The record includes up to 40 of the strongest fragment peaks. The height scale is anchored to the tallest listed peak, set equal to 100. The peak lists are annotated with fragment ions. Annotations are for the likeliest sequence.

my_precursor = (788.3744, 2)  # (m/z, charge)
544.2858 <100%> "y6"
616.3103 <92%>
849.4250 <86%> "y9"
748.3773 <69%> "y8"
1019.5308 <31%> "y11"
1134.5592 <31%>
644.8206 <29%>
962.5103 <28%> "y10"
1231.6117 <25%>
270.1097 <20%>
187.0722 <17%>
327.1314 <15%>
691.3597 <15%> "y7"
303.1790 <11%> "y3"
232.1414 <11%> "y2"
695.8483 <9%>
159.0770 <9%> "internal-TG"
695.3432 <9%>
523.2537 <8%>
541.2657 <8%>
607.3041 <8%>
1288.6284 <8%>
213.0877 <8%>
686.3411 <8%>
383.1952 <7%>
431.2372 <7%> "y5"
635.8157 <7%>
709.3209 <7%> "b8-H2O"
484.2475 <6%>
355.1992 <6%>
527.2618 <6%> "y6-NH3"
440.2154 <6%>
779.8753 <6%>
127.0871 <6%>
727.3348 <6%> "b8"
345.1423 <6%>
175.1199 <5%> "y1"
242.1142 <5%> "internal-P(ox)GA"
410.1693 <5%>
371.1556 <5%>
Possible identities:
1. GDTGP(ox)P(ox)GLTGFP(ox)GAAGR, probability 70%
2. something else, probability 30%
Measured neutral mass: 1574.734 Da

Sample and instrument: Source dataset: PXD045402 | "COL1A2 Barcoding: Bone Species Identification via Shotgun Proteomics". Enzyme used for proteolysis: trypsin. Measured on Q Exactive (HCD).